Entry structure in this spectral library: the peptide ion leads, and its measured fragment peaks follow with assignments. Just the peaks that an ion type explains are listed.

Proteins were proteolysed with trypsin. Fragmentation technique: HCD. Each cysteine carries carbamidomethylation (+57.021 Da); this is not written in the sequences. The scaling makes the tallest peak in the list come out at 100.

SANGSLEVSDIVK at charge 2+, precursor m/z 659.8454
147.113 52 y1
159.076 69 b2
172.073 41 internal NG
186.088 33 internal AN
246.184 45 y2
273.117 23 b3
431.177 38 internal EVSD
474.292 28 y4
561.320 88 y5
789.436 85 y7
902.518 88 y8
989.546 48 y9
1046.578 100 y10
Certainty: 99%

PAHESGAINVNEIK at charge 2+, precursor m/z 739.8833
260.197 66 y2
306.157 53 b3
435.194 22 b4
439.212 46 b9²⁺
610.283 25 b12²⁺
650.293 36 b7
655.839 100 y12²⁺
691.362 32 y13²⁺
716.395 41 y6
877.419 40 b9
957.530 44 y9
976.486 39 b10
1044.576 97 y10
1173.608 70 y11
1219.569 41 b12
Certainty: 99%

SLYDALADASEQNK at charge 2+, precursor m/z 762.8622
173.128 100 a2
201.123 38 b2
261.156 16 y2
279.097 21 internal YD
350.134 31 internal YDA
389.215 19 y3
605.289 20 y5
676.330 24 y6
791.345 35 y7
862.382 79 y8
975.485 43 y9
1046.512 42 y10
1161.553 24 y11
1324.620 17 y12
Certainty: 99%